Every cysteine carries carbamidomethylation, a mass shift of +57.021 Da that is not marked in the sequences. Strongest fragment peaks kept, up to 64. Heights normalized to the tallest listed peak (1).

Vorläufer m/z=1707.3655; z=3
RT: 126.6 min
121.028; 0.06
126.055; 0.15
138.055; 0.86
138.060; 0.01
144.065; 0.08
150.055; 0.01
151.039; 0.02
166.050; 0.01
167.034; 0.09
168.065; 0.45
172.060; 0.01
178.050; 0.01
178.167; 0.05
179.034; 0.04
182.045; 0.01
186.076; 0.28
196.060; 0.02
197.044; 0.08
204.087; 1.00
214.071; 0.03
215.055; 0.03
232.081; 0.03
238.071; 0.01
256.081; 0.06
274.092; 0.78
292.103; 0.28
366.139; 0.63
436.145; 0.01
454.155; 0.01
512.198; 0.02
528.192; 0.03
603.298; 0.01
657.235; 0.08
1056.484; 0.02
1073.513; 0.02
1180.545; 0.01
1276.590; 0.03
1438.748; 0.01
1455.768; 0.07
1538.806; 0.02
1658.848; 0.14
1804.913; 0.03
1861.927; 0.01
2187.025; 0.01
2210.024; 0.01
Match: no peptide assigned
Measured neutral mass: 5119.075 Da

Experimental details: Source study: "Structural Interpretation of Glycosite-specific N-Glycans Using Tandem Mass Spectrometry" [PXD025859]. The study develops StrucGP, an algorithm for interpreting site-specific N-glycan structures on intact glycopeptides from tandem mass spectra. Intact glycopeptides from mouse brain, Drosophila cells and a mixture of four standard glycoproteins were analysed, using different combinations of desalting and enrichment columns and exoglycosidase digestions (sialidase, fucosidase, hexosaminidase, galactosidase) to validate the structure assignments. Sample details: organism: Mus musculus; material: brain; treatment: untreated; extract: C18 desalting, MAX then HILIC glycopeptide enrichment. The proteins were cleaved with trypsin. Mass spectrometer Orbitrap Fusion Lumos, fragmentation HCD.